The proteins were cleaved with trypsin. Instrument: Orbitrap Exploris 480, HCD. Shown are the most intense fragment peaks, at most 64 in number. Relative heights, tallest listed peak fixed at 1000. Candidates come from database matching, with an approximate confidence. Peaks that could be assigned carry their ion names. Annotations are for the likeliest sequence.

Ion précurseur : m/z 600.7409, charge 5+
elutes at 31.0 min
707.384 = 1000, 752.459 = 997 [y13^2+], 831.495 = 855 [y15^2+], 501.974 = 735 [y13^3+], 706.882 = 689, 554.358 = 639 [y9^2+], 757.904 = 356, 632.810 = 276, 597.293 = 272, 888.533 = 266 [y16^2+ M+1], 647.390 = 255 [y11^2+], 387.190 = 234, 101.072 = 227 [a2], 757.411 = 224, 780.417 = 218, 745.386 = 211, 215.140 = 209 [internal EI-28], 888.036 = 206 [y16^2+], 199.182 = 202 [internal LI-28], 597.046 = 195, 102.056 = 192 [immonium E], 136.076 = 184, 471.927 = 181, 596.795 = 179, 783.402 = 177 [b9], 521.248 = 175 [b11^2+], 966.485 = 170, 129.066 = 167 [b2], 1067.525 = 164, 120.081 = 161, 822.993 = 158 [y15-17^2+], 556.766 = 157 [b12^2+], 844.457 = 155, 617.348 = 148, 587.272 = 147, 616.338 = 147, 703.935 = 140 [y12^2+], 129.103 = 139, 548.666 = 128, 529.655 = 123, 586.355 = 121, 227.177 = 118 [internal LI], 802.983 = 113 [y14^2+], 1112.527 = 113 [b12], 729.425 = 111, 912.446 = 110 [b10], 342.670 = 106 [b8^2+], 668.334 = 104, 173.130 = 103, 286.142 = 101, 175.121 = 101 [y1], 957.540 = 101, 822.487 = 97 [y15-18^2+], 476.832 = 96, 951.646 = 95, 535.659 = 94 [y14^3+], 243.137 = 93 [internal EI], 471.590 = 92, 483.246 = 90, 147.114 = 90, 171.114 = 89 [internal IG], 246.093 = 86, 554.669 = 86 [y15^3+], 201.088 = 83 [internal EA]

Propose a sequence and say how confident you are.
1) GAAGDKSPVEEALIGTPIADPKRPVEILR 99%

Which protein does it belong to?
Periplasmic [NiFe] hydrogenase large subunit (C3Y92_13770, A0A4V0YR16, Solidesulfovibrio carbinolicus), residues 507 to 535.

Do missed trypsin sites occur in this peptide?
Count: 2. Location: after K6 and K22.

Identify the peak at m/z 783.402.
Assignment for m/z 783.402: b9, i.e. the first 9 residues (GAAGDKSPV), charge 1+.

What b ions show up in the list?
b2, b8, b9, b10, b11 and b12.